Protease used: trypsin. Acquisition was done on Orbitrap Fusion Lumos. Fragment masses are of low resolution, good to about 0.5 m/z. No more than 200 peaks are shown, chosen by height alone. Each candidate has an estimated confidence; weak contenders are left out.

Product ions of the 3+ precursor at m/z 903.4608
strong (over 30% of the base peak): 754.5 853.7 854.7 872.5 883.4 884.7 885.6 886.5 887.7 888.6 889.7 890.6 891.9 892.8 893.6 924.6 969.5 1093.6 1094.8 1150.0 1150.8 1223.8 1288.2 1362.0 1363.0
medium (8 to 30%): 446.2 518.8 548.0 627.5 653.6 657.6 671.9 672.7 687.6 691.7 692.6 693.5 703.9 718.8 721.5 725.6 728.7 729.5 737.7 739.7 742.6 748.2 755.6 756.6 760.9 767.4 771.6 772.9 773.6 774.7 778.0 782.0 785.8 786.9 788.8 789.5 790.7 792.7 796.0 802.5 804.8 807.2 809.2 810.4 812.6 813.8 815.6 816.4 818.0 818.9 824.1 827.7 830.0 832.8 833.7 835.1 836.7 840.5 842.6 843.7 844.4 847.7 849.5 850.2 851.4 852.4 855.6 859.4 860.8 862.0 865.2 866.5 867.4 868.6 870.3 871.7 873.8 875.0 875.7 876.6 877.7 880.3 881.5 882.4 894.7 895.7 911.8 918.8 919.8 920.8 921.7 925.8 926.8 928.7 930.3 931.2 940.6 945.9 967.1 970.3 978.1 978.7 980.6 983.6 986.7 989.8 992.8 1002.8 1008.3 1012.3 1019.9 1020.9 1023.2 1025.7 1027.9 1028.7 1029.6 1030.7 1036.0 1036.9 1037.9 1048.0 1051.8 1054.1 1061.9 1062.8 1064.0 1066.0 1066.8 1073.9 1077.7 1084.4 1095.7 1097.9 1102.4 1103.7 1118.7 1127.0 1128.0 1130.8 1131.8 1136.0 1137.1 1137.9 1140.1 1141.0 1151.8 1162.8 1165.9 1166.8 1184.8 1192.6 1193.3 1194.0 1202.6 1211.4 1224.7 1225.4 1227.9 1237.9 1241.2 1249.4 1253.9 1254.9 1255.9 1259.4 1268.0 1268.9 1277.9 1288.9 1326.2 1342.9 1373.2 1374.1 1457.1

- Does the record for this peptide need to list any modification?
  Yes. Modification(s): oxidation on M5 and oxidation on M21.

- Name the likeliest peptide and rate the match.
  VIILM[+15.9949]DEDKGPDLNNTAVTAM[+15.9949]FIR
Confidence in the match: confident, 99%

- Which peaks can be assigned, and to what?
  - y5, 653.6
- y6, 754.5
- y7, 853.7
- y8, 924.6
- y9, 1025.7
- y11, 1253.9
- b12, 1342.9
- b13++, 728.7
- b22++, 1211.4
- y6 M+1, 755.6
- y7 M+1, 854.7
- y8 M+1, 925.8

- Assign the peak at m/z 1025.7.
  m/z 1025.7: y9, the last 9 residues (TAVTAMFIR), charge 1+.

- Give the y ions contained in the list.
  y5, y6, y7, y8, y9 and y11.

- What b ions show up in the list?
  b12, b13 and b22.

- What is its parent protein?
  CASTOR/POLLUX/SYM8 ion channel conserved domain-containing protein (SELMODRAFT_86132, D8R678), residues 519 to 542 (not unique: other genes encoding it, 1).